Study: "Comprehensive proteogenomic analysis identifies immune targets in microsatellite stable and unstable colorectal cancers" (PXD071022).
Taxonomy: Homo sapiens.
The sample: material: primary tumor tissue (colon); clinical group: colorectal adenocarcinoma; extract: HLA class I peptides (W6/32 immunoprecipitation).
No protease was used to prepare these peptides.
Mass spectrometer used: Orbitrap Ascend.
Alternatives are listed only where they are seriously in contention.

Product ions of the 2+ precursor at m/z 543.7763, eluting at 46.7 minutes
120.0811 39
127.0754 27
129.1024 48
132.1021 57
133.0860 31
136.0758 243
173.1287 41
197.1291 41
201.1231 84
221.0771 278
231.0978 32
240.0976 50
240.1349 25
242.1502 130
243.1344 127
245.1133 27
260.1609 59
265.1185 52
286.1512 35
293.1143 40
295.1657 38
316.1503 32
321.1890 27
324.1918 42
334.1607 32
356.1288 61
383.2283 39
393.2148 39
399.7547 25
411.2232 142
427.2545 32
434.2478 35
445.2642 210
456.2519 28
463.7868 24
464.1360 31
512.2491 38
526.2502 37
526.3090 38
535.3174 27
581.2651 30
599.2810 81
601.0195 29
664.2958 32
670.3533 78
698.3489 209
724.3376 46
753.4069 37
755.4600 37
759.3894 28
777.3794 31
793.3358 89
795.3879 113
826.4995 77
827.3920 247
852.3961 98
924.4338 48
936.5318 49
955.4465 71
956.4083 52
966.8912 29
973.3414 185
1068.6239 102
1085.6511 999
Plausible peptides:
  REPESVEQL 0.99
Modified residues: none | Formula: C45H75N13O18 | Error: +2.5 ppm | Explained intensity: 22% | Bond coverage: 6 of 8 | Protein match: Sorting nexin-8 (SNX8, Q9Y5X2) | Neutral mass: 1085.538 Da
Ion assignments: 132.1021 is y1 | 242.1502 is y2-H2O | 243.1344 is y2-NH3 | 260.1609 is y2 | 286.1512 is b2 | 512.2491 is b4 | 581.2651 is b5-H2O | 599.2810 is b5 | 670.3533 is a6 | 698.3489 is b6 | 827.3920 is b7 | 955.4465 is b8